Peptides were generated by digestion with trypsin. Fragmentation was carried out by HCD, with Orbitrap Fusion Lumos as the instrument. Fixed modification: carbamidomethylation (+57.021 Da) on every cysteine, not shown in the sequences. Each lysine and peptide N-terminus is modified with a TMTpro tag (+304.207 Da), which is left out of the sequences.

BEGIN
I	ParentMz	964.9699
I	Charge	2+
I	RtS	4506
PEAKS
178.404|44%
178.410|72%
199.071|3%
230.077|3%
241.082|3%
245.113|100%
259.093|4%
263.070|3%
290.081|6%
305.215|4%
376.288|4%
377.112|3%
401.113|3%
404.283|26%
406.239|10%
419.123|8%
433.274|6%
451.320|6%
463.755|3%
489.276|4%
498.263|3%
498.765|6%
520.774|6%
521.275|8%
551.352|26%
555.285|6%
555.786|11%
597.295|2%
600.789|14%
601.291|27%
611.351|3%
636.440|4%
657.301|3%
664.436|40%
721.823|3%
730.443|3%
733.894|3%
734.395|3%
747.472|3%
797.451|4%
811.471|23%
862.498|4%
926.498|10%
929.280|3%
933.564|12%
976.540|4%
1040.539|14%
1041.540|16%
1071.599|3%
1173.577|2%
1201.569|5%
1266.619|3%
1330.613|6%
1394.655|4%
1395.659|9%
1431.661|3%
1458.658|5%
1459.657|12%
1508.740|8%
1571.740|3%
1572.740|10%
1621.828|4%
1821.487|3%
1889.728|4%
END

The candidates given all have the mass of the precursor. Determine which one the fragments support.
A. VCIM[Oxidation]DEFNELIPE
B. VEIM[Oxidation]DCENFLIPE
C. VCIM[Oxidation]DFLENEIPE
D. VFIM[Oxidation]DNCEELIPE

VFIM[Oxidation]DNCEELIPE, option D.

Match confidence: 99%
Fragment matches:
245.113	y2
664.436	b3
404.283	b1
551.352	b2
811.471	b4
1041.540	b6 13C
1040.539	b6
926.498	b5
419.123	internal CEE
1458.658	b9
976.540	b6-CH4SO
1394.655	b9-CH4SO
636.440	a3
862.498	b5-CH4SO
376.288	a1
305.215	whole tag
377.112	internal M[Oxidation]DN
1571.740	b10
401.113	internal CEE-H2O
747.472	b4-CH4SO